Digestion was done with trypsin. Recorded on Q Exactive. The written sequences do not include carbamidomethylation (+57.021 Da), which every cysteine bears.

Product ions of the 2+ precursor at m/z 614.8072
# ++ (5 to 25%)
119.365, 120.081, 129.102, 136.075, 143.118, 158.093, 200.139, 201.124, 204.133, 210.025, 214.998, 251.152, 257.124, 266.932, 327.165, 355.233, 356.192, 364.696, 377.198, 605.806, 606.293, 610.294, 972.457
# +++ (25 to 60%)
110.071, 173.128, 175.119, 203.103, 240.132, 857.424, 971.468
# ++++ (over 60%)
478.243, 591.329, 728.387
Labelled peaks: [(110.071, "Imm-H"), (158.093, "y1-NH3"), (173.128, "int SL-CO"), (175.119, "y1"), (201.124, "int SL"), (240.132, "b3-H2O"), (251.152, "int HL"), (364.696, "y6^2+"), (377.198, "y3"), (478.243, "y4"), (591.329, "y5"), (605.806, "precursor-H2O^2+"), (606.293, "precursor-NH3^2+"), (728.387, "y6"), (857.424, "y7"), (971.468, "y8")]
Shortlist:
* GSLNEHLTAMR - confident, 99%
Modifications: none
Backbone bonds with an ion: 7 of 10
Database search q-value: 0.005